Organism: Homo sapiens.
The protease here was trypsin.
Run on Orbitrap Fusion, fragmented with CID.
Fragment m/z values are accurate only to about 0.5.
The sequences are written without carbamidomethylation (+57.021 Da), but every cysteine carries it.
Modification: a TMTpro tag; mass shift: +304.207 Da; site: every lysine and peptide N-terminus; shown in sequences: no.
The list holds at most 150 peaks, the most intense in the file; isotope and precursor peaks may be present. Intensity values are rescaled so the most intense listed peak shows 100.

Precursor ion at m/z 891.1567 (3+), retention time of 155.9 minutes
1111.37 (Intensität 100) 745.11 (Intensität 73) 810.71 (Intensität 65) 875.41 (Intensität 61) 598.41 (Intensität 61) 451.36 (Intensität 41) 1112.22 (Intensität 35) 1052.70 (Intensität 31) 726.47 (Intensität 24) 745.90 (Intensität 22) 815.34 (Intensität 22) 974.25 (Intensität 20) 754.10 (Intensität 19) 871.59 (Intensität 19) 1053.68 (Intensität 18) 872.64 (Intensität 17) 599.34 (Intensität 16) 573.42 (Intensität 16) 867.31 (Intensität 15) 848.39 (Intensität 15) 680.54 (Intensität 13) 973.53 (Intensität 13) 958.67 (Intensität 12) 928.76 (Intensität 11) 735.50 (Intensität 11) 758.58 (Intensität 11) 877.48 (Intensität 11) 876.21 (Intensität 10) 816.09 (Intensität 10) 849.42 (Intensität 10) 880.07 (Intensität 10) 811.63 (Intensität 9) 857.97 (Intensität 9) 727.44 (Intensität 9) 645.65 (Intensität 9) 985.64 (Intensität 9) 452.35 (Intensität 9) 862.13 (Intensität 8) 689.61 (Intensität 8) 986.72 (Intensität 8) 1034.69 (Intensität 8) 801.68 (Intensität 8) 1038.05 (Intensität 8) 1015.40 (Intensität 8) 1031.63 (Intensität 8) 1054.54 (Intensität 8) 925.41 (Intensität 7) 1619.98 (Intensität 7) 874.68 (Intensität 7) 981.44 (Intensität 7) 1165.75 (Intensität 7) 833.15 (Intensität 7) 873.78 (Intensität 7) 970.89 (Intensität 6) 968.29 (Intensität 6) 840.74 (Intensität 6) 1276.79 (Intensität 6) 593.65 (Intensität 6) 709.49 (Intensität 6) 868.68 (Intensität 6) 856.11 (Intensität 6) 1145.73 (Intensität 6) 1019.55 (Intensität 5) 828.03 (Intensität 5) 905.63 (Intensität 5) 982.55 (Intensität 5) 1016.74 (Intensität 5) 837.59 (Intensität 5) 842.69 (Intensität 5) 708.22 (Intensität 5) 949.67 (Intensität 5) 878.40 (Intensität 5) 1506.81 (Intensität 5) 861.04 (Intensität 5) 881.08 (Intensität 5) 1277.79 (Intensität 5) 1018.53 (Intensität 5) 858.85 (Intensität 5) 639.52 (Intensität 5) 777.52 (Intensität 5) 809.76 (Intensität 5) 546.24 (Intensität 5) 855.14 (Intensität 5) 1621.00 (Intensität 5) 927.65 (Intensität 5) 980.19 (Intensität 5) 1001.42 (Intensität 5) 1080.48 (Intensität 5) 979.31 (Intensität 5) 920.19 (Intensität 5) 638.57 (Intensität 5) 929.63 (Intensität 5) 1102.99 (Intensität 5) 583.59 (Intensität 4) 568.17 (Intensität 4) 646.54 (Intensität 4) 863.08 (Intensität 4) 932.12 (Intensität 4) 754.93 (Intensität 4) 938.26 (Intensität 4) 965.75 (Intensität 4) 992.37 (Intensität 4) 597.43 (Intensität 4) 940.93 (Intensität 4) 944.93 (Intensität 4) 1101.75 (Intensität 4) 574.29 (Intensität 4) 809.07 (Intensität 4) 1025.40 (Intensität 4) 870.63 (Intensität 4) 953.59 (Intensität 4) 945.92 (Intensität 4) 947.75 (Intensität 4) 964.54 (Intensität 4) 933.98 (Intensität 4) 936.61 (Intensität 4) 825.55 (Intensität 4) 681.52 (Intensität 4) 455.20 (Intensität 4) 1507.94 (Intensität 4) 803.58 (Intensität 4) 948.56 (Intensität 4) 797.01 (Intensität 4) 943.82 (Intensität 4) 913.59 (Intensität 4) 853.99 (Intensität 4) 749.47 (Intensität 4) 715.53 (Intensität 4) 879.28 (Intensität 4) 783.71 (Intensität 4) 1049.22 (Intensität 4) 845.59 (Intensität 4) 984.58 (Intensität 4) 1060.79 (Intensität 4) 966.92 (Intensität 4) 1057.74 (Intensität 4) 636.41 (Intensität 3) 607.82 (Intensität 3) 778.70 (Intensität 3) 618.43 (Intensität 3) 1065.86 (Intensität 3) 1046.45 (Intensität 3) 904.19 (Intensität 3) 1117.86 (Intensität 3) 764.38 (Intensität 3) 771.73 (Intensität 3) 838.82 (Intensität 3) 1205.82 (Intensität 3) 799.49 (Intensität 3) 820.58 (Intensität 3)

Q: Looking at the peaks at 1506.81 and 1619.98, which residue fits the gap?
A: The interval measures 113.17 and matches leucine or isoleucine (L/I), residue mass 113.08.

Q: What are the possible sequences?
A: LQVLLNCMTEIYYQFK
Conf.: near certain

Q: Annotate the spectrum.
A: y1 (451.36), y2 (598.41), y3 (726.47), y5 (1052.70), y6 (1165.75), b4 (758.58), b5 (871.59), b6 (985.64), b7 (1145.73), b7++ (573.42), b10 (1506.81), b10++ (754.10), b11 (1619.98), b11++ (810.71), b13++ (973.53), b15++ (1111.37), b9-H2O++ (680.54), b10-H2O++ (745.11), b11-H2O++ (801.68), b9++ or y8-H2O++ (689.61), y1 isotope (452.35), y2 isotope (599.34), y3 isotope (727.44), y5 isotope (1053.68), b10 isotope (1507.94), b11 isotope (1621.00)

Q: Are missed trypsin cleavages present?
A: No, none.

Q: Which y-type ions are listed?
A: y1, y2, y3, y5 and y6.